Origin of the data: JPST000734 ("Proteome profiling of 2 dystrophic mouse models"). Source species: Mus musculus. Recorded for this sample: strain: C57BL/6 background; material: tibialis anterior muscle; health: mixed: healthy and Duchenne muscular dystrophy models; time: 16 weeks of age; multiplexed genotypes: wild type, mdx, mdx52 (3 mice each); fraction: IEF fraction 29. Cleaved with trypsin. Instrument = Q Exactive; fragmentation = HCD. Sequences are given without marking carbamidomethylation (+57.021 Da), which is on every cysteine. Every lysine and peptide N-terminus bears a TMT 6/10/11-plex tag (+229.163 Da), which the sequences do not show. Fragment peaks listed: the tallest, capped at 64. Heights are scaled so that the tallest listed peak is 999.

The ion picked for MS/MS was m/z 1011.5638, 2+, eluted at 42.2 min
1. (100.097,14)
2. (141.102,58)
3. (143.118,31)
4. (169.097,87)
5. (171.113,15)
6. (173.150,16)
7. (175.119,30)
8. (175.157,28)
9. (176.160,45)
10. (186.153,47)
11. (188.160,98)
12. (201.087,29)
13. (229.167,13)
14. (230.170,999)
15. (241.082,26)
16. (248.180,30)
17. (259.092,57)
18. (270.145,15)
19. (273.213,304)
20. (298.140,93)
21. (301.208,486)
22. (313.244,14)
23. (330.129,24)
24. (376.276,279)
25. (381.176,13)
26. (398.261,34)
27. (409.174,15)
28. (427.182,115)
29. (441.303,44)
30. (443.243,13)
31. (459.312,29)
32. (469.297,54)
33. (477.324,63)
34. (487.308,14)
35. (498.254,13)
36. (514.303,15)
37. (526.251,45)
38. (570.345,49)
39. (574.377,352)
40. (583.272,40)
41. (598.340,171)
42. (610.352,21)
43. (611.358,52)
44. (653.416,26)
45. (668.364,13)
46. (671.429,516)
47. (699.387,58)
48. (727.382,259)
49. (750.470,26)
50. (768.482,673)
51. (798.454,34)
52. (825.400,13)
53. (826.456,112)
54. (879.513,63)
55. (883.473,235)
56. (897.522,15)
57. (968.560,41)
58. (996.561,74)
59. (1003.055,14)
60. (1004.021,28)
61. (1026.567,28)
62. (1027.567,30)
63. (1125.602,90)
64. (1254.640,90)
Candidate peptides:
#1 APAEEVGIEEPPPTK	99%
Modified residues: only the fixed ones | Calculated monoisotopic mass: 2021.1087 Da | Mass error: +2.2 ppm | Explained intensity: 91% | From protein: Titin (Ttn, A2ASS6) | Taxon: Mus musculus | Stretches of unproven order: none
Identified fragments:
int(PA-CO)	141.102
int(GI-CO)	143.118
int(PA)	169.097
int(GI)	171.113
int(AE)	201.087
cleaved tag	230.170
int(EE-H2O)	241.082
int(EE)	259.092
a1	273.213
int(PAE)	298.140
b1	301.208
int(AEE)	330.129
y1	376.276
b2	398.261
int(PAEE)	427.182
a3	441.303
y2-H2O	459.312
b3	469.297
y2	477.324
int(PAEEV)	526.251
a4	570.345
y3	574.377
int(PAEEVG)	583.272
b4	598.340
y4-H2O	653.416
y4	671.429
a5	699.387
b5	727.382
y5-H2O	750.470
y5	768.482
a6	798.454
b6	826.456
y6-H2O	879.513
b7	883.473
y6	897.522
a8	968.560
b8	996.561
precursor-NH3 2+	1003.055
y7	1026.567
y7 iso1	1027.567
b9	1125.602
b10	1254.640